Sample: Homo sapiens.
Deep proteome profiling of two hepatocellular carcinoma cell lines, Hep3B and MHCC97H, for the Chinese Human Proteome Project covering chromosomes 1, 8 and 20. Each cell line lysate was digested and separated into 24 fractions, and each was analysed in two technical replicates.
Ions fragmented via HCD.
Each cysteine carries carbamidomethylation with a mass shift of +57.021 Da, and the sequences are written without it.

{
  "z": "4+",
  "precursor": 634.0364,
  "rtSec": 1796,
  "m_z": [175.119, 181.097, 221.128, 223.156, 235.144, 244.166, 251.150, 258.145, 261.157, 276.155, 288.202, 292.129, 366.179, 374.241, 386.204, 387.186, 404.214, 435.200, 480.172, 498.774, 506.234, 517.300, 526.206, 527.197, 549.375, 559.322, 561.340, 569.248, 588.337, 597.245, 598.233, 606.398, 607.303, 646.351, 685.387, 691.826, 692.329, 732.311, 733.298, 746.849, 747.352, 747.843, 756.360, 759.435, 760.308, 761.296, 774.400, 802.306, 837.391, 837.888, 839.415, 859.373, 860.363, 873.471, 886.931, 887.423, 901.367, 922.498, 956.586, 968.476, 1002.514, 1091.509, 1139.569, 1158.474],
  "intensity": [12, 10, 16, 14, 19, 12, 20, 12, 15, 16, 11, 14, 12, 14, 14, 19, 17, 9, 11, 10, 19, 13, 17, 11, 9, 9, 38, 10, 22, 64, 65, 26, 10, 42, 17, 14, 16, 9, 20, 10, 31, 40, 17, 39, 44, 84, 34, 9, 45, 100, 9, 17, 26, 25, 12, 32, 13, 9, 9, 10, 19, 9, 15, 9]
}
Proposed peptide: HIDCAYVYQ[+0.9840]NEHEVGEAIQEK, probability 55%; HIDCAYVYQN[+0.9840]EHEVGEAIQEK, probability 45%
Source protein: Aldo-keto reductase family 1 member B10 (AKR1B10, O60218)
Position in protein: 42-62
Ion assignments for the leading candidate: y14^2 837.888, b5 597.245, b6 760.308, y13-17^2 747.843, y7 774.400, y15^2 887.423, y13-18^2 747.352, y8 873.471, y5 588.337, b2 251.150, y3-17 387.186, y9 1002.514, y3 404.214, b7 859.373, y13^2 756.360, b4 526.206, y12^2 isotope 692.329, y2 276.155, y10 1139.569, y12^2 691.826, a2 223.156, y3-18 386.204, y4 517.300, y2-18 258.145, b3 366.179, a5 569.248, a6 732.311